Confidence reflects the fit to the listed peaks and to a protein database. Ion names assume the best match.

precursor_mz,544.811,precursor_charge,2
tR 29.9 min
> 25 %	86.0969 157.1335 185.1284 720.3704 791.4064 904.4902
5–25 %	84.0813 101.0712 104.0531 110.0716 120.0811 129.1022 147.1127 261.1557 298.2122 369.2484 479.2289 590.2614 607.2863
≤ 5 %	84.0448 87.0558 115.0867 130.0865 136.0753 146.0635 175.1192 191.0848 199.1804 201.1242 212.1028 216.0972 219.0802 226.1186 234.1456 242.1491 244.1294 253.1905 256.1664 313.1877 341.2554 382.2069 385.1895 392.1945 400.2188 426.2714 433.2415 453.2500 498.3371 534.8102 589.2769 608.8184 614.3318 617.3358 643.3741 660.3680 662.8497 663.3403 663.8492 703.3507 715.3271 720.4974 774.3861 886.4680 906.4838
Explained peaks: 147.1127 [y1 +K]; 261.1557 [y2 +N]; 392.1945 [y3 +M]; 479.2289 [y4 +S]; 607.2863 [y5 +Q]; 720.3704 [y6 +L]; 791.4064 [y7 +A]; 904.4902 [y8 +I]; 185.1284 [b2 +AI]; 298.2122 [b3 +I]; 369.2484 [b4 +A]; 129.1022 [y1-H2O]; 130.0865 [y1-NH3]; 244.1294 [y2-NH3]; 589.2769 [y5-H2O]; 590.2614 [y5-NH3]; 703.3507 [y6-NH3]; 774.3861 [y7-NH3]; 157.1335 [a2]; 341.2554 [a4]; 191.0848 [int(SM-CO)]; 216.0972 [int(QS)]; 219.0802 [int(SM)]; 242.1491 [int(LQ)]; 313.1877 [int(ALQ)]; 400.2188 [int(ALQS)]; 426.2714 [int(IALQ)]; 84.0448 [Q-NH3 immonium]; 84.0813 [K-NH3 immonium]; 86.0969 [L/I immonium]; 87.0558 [N immonium]; 101.0712 [Q immonium]; 104.0531 [M immonium]
Rank 1: AIIALQSMNK - 99%
Modified residues: none
Cleavages seen: 8 of 9
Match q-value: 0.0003

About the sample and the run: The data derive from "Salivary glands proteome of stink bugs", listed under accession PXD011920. Recorded for this sample: material: salivary glands (mature females); extract: soluble protein, trypsin digest. The digestion used trypsin. The instrument in this experiment was Q Exactive Plus.